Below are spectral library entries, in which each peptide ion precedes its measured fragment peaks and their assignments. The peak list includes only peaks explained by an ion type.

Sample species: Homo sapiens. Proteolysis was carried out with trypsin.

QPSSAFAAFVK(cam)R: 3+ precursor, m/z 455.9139
147.08,68 [int. SS-CO]; 157.06,39 [int. SS-H2O]; 175.07,39 [int. SS]; 175.12,179 [y1]; 191.12,116 [int. AF-CO]
208.11,52 [b2-H2O]; 209.09,279 [b2-NH3]; 219.11,173 [int. AF]; 228.10,105 [int. SSA-H2O]; 246.11,33 [int. SSA]
290.15,71 [int. AFA]; 296.12,36 [b3-NH3]; 306.15,38 [int. SAF]; 360.24,192 [y2]; 383.16,25 [b4-NH3]
393.18,18 [int. SSAF]; 453.21,335 [b5-H2O]; 459.31,447 [y3]; 570.82,35 [y10++]; 600.28,367 [b6-H2O]
606.38,971 [y4]; 618.29,26 [b6]; 671.32,313 [b7-H2O]; 677.41,1000 [y5]; 742.36,188 [b8-H2O]
748.45,765 [y6]; 889.43,25 [b9-H2O]; 895.52,365 [y7]; 966.56,135 [y8]; 1053.58,72 [y9]
Conf.: 0.90